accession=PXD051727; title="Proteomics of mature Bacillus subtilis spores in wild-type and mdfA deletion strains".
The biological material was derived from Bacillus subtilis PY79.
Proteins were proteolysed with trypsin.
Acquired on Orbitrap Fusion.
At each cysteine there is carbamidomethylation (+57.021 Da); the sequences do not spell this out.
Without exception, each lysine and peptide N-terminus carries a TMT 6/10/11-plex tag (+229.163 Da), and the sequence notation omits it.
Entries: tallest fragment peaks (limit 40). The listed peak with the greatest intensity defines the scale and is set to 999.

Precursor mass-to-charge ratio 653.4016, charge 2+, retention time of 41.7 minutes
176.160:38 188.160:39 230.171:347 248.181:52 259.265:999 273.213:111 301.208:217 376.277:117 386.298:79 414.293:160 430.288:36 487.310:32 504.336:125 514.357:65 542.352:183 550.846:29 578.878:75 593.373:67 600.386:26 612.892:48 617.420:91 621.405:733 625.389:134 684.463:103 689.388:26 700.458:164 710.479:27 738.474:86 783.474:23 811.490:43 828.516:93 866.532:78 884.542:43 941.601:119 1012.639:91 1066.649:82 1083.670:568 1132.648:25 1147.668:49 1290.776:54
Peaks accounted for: whole tag (230.171) | a1 (273.213) | b1 (301.208) | y1 (376.277) | a2 (386.298) | b2 (414.293) | y2-NH3 (487.310) | y2 (504.336) | a3 (514.357) | b3 (542.352) | y3 (617.420) | precursor-CH4SO++ (621.405) | b4-CH4SO (625.389) | b4 (689.388) | y4-CH4SO (700.458) | b5-CH4SO (738.474) | y5-CH4SO (828.516) | b6-CH4SO (866.532) | y6-CH4SO (941.601)
Hits:
- ALQM[+15.9949]IQK	0.99
Mods: oxidation on M4 | Calculated monoisotopic mass: 1304.7892 Da | Precursor mass error: -0.4 ppm | Matched intensity: 54% | Cleavages seen: 6 of 6 | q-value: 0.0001 | Source protein: Uncharacterized protein YtoI (ytoI, O34921) | Precursor neutral mass: 1304.789 Da